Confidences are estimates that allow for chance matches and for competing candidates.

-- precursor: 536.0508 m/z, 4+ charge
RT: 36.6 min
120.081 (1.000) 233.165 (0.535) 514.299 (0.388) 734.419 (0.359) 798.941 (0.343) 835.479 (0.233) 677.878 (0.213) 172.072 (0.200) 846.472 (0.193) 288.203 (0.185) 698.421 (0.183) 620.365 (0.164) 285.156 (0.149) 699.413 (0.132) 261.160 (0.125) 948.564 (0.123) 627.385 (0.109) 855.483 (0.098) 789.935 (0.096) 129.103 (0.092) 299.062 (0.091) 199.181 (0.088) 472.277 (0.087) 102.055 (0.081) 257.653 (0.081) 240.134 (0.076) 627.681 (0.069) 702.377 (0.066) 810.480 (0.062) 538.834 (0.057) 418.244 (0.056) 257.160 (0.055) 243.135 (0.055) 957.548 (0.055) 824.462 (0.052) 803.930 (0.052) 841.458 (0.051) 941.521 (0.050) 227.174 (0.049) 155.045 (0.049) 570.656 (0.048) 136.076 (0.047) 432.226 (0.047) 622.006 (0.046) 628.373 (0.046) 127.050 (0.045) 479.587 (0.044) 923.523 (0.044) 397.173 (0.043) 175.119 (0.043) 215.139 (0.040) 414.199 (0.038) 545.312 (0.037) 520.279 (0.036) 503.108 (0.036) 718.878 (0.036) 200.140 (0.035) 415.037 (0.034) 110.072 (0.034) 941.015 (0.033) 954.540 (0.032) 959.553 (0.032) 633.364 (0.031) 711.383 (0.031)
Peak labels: y1 +R (175.119), y2 +L (288.203), y4 +PE (514.299), y4²⁺ (257.653), y5 +L (627.385), y6 +A (698.421), y7 +H (835.479), y7²⁺ (418.244), y8 +L (948.564), y9²⁺ +K (538.834), y10²⁺ +Y (620.365), y11²⁺ +D (677.878), y12²⁺ +L (734.419), y13²⁺ +E (798.941), y14²⁺ +I (855.483), y14³⁺ (570.656), y16²⁺ +GN (941.015), y16³⁺ (627.681), b2 +FL (261.160), b4 +GN (432.226), b5 +I (545.312), y13-H2O²⁺ (789.935), y14-H2O²⁺ (846.472), a2 (233.165), internal GN (172.072), internal IE-CO (215.139), internal IE (243.135), internal LGN (285.156), internal GNIE (414.199), internal LDYK (520.279), immonium E (102.055), immonium H (110.072), immonium F (120.081), immonium Y (136.076), y16²⁺ M+1 (941.521)
Interpretation: FLGNIELDYKLHALPELR (prob. 0.99)
Calculated monoisotopic mass: 2140.1681 Da | Share of listed intensity explained: 78% | Bond coverage: 14 of 17 | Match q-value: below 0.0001 | Observed mass: 2140.174 Da | Order not fixed by the main ion series: F1-L2, G3-N4, P15-E16

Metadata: Organisms in this study: Cellulophaga lytica and Pseudosulfitobacter pseudonitzschiae. The sample: material: cells from agar colonies; medium: RMAR agar (1.2% agar). Enzyme used for proteolysis: trypsin. Precursors were fragmented using HCD; instrument: Orbitrap Exploris 480.